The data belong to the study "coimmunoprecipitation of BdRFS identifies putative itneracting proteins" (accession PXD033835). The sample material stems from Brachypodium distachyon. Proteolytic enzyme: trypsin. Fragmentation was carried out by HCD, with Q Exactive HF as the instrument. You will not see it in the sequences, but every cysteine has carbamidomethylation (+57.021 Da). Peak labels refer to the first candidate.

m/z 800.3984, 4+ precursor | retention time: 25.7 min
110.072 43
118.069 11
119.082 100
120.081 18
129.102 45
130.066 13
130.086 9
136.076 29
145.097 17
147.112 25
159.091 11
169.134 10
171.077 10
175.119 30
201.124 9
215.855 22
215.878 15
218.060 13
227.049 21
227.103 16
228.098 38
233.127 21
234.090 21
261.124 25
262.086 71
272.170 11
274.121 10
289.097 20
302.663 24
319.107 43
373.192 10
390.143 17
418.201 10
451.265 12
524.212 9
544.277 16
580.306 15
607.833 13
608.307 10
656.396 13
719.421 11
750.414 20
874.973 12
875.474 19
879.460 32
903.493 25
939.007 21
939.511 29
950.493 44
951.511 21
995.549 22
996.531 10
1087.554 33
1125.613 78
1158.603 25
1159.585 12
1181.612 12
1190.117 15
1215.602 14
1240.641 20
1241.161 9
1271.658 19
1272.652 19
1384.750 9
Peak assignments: [(1125.61, "y20²⁺"), (262.09, "b2"), (950.49, "y8"), (110.07, "imm(H)"), (319.11, "b3"), (1087.55, "y9"), (879.46, "y7"), (175.12, "y1"), (136.08, "imm(Y)"), (939.51, "y17²⁺ iso1"), (903.49, "y16²⁺"), (1158.60, "y10"), (261.12, "int(PY)"), (995.55, "y18²⁺"), (939.01, "y17²⁺"), (234.09, "a2"), (233.13, "int(PY-CO)"), (289.10, "int(CGA)"), (750.41, "y6"), (1240.64, "y22²⁺"), (875.47, "y15²⁺ iso1"), (1272.65, "y11 iso1"), (1271.66, "y11"), (390.14, "b4"), (227.10, "int(EP)"), (544.28, "y9²⁺"), (1190.12, "y21²⁺"), (580.31, "y4"), (218.06, "int(CG)"), (874.97, "y15²⁺"), (451.27, "y3"), (1181.61, "y21-NH3²⁺"), (1384.75, "y12")]
Best match: TCGAGNSATEPYIAGHNLLLAHAEAVELYR
Chance of being right: 99%
Modifications: only the fixed ones | Calculated mass: 3197.5564 Da | Intensity explained: 60% | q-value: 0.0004 | Protein's organism: Brachypodium distachyon